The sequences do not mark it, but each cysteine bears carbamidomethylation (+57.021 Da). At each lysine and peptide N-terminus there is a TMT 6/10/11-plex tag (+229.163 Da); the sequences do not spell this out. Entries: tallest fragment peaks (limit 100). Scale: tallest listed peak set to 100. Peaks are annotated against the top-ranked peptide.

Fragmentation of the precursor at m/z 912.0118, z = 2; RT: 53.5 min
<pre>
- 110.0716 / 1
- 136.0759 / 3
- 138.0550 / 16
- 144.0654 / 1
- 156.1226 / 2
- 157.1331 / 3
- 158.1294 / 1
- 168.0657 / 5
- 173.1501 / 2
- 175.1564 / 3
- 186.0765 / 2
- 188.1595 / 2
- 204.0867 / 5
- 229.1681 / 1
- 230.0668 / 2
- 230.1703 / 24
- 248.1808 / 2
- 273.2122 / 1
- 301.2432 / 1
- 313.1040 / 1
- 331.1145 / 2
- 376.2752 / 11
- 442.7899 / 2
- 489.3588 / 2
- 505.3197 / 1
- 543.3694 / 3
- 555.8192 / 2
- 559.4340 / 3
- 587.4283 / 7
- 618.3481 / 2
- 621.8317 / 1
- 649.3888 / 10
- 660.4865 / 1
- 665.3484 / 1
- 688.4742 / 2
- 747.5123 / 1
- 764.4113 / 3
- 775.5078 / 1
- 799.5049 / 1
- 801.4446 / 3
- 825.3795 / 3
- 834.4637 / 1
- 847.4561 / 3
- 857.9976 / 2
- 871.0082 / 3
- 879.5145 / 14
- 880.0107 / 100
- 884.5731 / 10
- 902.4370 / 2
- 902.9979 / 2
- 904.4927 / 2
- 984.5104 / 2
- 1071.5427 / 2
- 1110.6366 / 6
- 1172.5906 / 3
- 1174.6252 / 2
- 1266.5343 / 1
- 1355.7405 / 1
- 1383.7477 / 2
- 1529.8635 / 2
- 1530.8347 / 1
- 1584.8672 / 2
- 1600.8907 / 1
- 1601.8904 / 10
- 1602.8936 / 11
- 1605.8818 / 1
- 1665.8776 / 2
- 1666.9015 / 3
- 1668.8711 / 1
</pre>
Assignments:
110.07	imm H
230.17	intact tag
376.28	y1
489.36	y2
559.43	a1
587.43	b1
649.39	y3
688.47	b2
747.51	a3
764.41	y4
775.51	b3
847.46	y5-CH4SO
880.01	precursor-CH4SO++
903.00	precursor-H2O++
984.51	y6-CH4SO
1071.54	y7-CH4SO
1172.59	y8-CH4SO
1174.63	b6
1383.75	b8-CH4SO
Sequences that fit:
#1 KTSHM[+15.9949]DCIK, probability 0.90
Modified residues: oxidation on M5 | Formula: C69[13C]12H138N17[15N]3O22S2 | Precursor mass error: +2.2 ppm | Share of listed intensity explained: 54% | Bonds covered: 7 of 8 | Species: Bos taurus | Precursor neutral mass: 1822.009 Da

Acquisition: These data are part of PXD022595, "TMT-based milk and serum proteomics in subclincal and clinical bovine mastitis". Sample organism: Bos taurus. Conditions of this sample: material: serum. The peptides result from digestion with trypsin. What were the spectra measured on? Q Exactive.